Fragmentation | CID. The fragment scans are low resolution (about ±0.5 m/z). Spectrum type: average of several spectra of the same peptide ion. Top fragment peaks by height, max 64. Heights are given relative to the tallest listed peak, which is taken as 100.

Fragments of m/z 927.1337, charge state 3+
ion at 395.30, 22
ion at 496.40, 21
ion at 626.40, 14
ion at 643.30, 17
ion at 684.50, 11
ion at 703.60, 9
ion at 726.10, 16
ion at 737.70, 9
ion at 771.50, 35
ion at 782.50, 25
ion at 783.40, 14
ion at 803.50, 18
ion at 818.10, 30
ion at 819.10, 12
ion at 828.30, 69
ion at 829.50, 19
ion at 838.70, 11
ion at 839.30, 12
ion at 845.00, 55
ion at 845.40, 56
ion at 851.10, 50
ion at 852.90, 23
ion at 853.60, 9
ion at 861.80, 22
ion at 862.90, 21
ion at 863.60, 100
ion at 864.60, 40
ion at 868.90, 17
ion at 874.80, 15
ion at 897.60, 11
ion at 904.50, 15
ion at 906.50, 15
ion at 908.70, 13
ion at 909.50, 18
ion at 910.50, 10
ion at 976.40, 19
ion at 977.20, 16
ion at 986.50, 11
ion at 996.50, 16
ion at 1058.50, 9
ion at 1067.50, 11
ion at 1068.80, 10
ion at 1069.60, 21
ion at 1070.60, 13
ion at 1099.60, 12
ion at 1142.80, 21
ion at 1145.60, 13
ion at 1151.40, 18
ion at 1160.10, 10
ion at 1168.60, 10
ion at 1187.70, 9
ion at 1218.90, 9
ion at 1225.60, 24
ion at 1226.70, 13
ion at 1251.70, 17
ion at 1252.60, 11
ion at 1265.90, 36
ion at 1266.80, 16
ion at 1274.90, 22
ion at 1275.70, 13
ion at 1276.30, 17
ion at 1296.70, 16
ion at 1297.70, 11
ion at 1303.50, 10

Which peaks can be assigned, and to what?
y3 +YGR = 395.30, y4 +T = 496.40, y5 +M[Oxidation] = 643.30, y6 +Q = 771.50, y7 +G = 828.30, y9 +MV = 1058.50, y10 +S = 1145.60, b9 = 684.50, b12 +AAA = 897.60, b13 +V = 996.50, b14 +A = 1067.50, b16 +AL = 1251.70, b19^2 +GAA = 726.10, b20^2 +L = 782.50, b21^2 +A = 818.10, b22^2 +S = 861.80, b27^2 = 1142.80, b29^2 +TY = 1274.90, b30^2 +G = 1303.50, y8-H2O = 909.50, b29-H2O^2 = 1265.90, b16^2 or y5-NH3 = 626.40, y8-H2O M+1 = 910.50, b16 M+1 = 1252.60

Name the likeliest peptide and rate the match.
SAAPGGGSVAAAVAALGAALASMVGQM[Oxidation]TYGR
How sure: 99%

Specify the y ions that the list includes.
y3, y4, y5, y6, y7, y9 and y10.

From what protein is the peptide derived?
Formimidoyltransferase-cyclodeaminase (Ftcd, O88618), residues 351 to 381.

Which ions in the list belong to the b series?
b9, b12, b13, b14, b16, b19, b20, b21, b22, b27, b29 and b30.